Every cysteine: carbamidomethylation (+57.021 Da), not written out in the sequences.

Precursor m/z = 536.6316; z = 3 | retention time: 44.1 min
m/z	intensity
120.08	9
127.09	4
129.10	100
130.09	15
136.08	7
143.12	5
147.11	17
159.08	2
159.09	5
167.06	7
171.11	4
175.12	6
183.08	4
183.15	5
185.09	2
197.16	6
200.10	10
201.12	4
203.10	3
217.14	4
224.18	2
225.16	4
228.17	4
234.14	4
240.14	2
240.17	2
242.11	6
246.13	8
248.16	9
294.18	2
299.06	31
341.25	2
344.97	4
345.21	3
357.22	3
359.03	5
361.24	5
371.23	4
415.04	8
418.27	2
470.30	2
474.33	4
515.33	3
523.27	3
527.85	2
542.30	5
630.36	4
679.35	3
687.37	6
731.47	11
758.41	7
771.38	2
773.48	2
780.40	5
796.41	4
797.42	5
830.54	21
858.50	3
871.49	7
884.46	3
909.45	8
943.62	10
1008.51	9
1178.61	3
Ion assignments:
| m/z | ion |
|---|---|
| 147.11 | y(1) +K |
| 294.18 | y(2) +F |
| 780.40 | y(6) |
| 909.45 | y(7) +E |
| 1008.51 | y(8) +V |
| 1178.61 | y(10) +GI |
| 228.17 | b(2) +VK |
| 129.10 | y(1)-H2O |
| 130.09 | y(1)-NH3 |
| 120.08 | imm(F) |
Top hit: VKTTGIVEVH[Oxidation]FSFK
How sure: 70%

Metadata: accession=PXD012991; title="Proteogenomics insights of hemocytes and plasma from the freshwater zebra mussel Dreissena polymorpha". The sample was taken from Dreissena polymorpha. The peptides come from proteins digested with trypsin. Mass spectrometer used: Q Exactive.